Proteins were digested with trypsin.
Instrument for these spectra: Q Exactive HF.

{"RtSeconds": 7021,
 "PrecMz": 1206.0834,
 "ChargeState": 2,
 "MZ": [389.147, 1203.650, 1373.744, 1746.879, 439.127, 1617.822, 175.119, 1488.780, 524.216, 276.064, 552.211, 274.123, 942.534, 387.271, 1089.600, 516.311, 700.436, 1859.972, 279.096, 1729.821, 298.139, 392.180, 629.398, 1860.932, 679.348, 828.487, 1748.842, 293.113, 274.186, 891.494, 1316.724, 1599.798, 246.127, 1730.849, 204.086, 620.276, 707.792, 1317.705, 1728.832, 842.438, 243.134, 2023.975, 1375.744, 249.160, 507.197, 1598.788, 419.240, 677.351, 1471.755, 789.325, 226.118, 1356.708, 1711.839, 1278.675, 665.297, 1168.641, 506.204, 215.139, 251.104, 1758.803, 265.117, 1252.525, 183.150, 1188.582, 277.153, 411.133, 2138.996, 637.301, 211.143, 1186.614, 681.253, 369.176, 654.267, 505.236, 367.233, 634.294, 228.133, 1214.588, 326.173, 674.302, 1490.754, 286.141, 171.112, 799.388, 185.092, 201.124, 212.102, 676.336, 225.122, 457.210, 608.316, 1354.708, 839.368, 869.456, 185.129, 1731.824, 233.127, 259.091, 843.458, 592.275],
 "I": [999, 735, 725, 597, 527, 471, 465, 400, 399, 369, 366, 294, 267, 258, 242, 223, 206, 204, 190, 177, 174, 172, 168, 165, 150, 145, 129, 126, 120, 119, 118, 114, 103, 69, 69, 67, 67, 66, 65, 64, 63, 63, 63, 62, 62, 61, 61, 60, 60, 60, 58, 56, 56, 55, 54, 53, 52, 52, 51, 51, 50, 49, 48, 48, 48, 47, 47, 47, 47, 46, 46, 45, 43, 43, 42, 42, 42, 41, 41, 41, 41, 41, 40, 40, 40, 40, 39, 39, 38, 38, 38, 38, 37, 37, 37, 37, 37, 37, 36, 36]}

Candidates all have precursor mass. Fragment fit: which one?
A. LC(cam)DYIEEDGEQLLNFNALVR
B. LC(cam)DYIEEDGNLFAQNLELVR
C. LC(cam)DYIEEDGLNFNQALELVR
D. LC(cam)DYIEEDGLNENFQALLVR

LC(cam)DYIEEDGLNFNQALELVR, option C. Looking at matched b and y ions, we get 13 for A, 17 for B, 20 for C and 15 for D.

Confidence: 99%
Interpreted peaks: {"y1": 175.119, "y2": 274.186, "y3": 387.271, "y4": 516.311, "y5": 629.398, "y6": 700.436, "y7": 828.487, "y8": 942.534, "y9": 1089.600, "y10": 1203.650, "y11": 1316.724, "y12": 1373.744, "y13": 1488.780, "y14": 1617.822, "y15": 1746.879, "y16": 1859.972, "b2": 274.123, "b3": 389.147, "b4": 552.211, "b5": 665.297, "y10-NH3": 1186.614, "y12-NH3": 1356.708, "y13-NH3": 1471.755, "y14-H2O": 1599.798, "y15-H2O": 1728.832, "y15-NH3": 1729.821, "a2": 246.127, "a4": 524.216, "a5": 637.301, "int(GL)": 171.112, "int(AL)": 185.129, "int(IE-CO)": 215.139, "int(IE-H2O)": 225.122, "int(LN)": 228.133, "int(IE)": 243.134, "int(YI-CO)": 249.160, "int(DY-CO)": 251.104, "int(EE)": 259.091, "int(C(cam)D)": 276.064, "int(YI)": 277.153, "int(DY)": 279.096, "int(DGL)": 286.141, "int(DYI)": 392.180, "int(C(cam)DY)": 439.127}